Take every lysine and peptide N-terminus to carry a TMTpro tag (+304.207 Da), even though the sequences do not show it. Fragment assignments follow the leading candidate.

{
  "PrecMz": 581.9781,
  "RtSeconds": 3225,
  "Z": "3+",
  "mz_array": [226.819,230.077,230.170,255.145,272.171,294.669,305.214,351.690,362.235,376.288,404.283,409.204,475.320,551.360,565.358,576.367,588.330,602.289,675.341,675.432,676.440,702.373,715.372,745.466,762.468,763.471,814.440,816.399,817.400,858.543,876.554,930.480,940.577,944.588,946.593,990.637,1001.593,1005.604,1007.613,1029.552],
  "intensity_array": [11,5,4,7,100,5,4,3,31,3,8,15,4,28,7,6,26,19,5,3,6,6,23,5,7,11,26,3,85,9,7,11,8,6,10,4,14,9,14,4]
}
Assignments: 272.17 -> y2 +PR | 602.29 -> y5 +SQD | 715.37 -> y6 +L | 814.44 -> y7 +V | 362.24 -> b1 +G | 588.33 -> b3 +PE | 702.37 -> b4 +N | 817.40 -> b5 +D | 930.48 -> b6 +I | 1029.55 -> b7 +V | 255.15 -> y2-NH3 | 230.08 -> int(ND) | 305.21 -> whole tag
Rank 1: GPENDIVLSQDPR - 99%
Modified residues: only the fixed ones
Formula: C68[13C]7H123N19[15N]2O26
Theoretical neutral mass: 1742.9124 Da
Precursor error: +0.1 ppm
Matched intensity: 62%
Source protein: FHA domain-containing protein (Bd0473, Q6MQJ3)
Location: 39-51
Residues whose order the peaks leave open: P2-E3, S9-D11, P12-R13

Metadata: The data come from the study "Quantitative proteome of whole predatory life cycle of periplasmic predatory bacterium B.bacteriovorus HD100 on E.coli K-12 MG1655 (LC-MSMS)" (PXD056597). Taxon: Bdellovibrio bacteriovorus HD100. The sample: strain: HD100 and K-12 MG1655; material: cell pellet; genotype: wild type; medium: Ca/HEPES buffer. The sample was digested using trypsin. Analysis was carried out on Orbitrap Fusion Lumos.